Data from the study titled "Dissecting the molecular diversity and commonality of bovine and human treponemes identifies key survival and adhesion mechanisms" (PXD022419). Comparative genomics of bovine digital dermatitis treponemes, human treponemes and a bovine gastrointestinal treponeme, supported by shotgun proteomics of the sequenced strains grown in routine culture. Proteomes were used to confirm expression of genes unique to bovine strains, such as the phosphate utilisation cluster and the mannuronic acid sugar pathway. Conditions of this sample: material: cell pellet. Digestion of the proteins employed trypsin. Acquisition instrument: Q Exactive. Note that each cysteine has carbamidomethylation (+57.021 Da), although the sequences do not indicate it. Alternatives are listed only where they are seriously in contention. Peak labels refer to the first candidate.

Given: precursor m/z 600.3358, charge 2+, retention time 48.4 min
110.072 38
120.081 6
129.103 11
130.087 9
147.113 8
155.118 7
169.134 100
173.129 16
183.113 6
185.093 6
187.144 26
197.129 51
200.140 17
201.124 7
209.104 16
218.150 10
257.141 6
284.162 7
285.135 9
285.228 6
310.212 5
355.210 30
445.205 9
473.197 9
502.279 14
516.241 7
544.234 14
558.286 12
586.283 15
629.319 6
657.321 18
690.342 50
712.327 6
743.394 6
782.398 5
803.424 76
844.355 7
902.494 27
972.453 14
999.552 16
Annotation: 169.134 -> PV-CO internal, 803.424 -> y7+, 197.129 -> PV internal, 690.342 -> y6+, 110.072 -> immonium H, 355.210 -> y3+, 902.494 -> y8+, 200.140 -> y2-H2O+, 209.104 -> HA internal, 999.552 -> y9+, 173.129 -> a2+, 502.279 -> y4+, 129.103 -> y1-H2O+, 218.150 -> y2+, 285.135 -> FH internal, 130.087 -> y1-NH3+, 473.197 -> GMFH internal, 147.113 -> y1+, 201.124 -> b2+, 284.162 -> SPV internal, 257.141 -> FH-CO internal, 120.081 -> immonium F, 183.113 -> b2-H2O+, 185.093 -> SP internal, 310.212 -> PVL internal
Peptide call: LSPVLGMFHAK
Confidence: 0.99
Other candidates: none in contention
Modified residues: none
Elemental formula: C56H90N14O13S
Theoretical neutral mass: 1198.6533 Da
Matched intensity: 78%
Precursor neutral mass: 1198.657 Da